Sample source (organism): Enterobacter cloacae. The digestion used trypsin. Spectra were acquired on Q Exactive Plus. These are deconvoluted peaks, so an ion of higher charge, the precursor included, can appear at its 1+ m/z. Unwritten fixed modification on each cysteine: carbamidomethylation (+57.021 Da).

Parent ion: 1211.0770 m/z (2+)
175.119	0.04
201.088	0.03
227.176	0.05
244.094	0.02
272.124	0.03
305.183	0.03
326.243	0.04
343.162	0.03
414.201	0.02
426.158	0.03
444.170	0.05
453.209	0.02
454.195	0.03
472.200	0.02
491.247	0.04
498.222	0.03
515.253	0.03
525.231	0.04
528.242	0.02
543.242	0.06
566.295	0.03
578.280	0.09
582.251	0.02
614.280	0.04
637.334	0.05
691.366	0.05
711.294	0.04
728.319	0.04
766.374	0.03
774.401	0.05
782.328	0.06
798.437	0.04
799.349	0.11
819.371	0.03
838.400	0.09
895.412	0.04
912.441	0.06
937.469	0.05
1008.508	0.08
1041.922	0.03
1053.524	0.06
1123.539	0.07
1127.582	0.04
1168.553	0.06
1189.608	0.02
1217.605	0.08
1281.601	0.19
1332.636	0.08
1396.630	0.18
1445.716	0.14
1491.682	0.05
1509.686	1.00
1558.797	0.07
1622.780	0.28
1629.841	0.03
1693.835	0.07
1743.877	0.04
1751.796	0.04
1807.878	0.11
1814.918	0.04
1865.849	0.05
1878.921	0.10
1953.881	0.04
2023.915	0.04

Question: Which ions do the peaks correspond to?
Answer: 305.183: y3; 491.247: y5; 578.280: y6; 691.366: y7; 838.400: y8; 937.469: y9; 1008.508: y10; 1123.539: y11; 1281.601: y13; 1396.630: y14; 1693.835: y17; 1807.878: y18; 1878.921: y19; 201.088: b2; 272.124: b3; 444.170: b5; 543.242: b6; 614.280: b7; 728.319: b8; 912.441: b10; 774.401: y8-CH4SO; 1217.605: y13-CH4SO; 1332.636: y14-CH4SO; 1445.716: y15-CH4SO; 1558.797: y16-CH4SO; 1629.841: y17-CH4SO; 1743.877: y18-CH4SO; 1814.918: y19-CH4SO; 525.231: b6-H2O; 711.294: b8-NH3; 782.328: b9-NH3; 895.412: b10-NH3; 227.176: int IL; 244.094: int AGD; 343.162: int AGDV

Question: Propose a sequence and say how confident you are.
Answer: AEAGDVANAILDGTDAVM[Oxidation]LSGESAK (confidence 0.99)